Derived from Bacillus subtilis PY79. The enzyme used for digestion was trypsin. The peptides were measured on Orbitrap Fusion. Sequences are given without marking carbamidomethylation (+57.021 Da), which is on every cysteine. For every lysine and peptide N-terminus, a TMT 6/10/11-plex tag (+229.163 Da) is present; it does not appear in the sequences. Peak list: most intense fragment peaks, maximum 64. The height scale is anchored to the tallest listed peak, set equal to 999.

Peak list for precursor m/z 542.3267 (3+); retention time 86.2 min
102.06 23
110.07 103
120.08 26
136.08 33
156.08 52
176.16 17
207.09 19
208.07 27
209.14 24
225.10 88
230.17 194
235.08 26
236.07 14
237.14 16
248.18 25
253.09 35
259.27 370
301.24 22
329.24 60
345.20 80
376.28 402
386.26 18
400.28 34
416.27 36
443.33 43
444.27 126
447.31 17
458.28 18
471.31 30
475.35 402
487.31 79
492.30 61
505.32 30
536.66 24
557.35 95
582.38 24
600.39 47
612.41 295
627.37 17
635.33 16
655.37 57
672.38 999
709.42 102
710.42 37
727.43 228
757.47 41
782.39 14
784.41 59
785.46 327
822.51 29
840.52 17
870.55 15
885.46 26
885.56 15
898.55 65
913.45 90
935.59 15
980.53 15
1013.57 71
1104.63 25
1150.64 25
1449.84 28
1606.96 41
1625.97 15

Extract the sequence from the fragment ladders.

Precursor: m/z 542.3267; charge: 3+; neutral mass: 1623.958 Da.

y ladder, starting at 19.018 for water plus a proton, read from the C-terminus:
y1 376.28: +357.26 = K(+229.16)
y2 475.35: +99.07 = V
y3 612.41: +137.06 = H
y4 727.43: +115.02 = D
y5 840.52: +113.09 = L/I
The last y ion falls 784.45 short of MH+, which corresponds to residues left unassigned

b series read N-terminus first; origin at a proton (1.007):
b1 345.20: +344.19 = D with the terminal +229.16
b2 444.27: +99.07 = V
b3 557.35: +113.08 = L/I
b4 672.38: +115.03 = D
b5 785.46: +113.08 = L/I
b6 898.55: +113.09 = L/I
b7 1013.57: +115.02 = D
b8 1150.64: +137.07 = H
From the last b ion up to MH+ less water: 456.31 = tentatively K(+229.16) + V, order unknown

Peptide: DVLDLIDHVK | calculated mass: 1623.960 Da. Caveat: nothing in these steps tells L from I.

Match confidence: secure
What each peak is: H immonium 110.07 | HV-CO internal 209.14 | DH-CO internal 225.10 | tag ion 230.17 | HV internal 237.14 | DH internal 253.09 | b1 345.20 | y1 376.28 | a2 416.27 | b2 444.27 | y2 475.35 | b3 557.35 | y3 612.41 | b4 672.38 | y4-H2O 709.42 | y4 727.43 | a5 757.47 | b5 785.46 | y5-H2O 822.51 | y5 840.52 | a6 870.55 | b6 898.55 | y6-H2O 935.59 | b7 1013.57 | b8 1150.64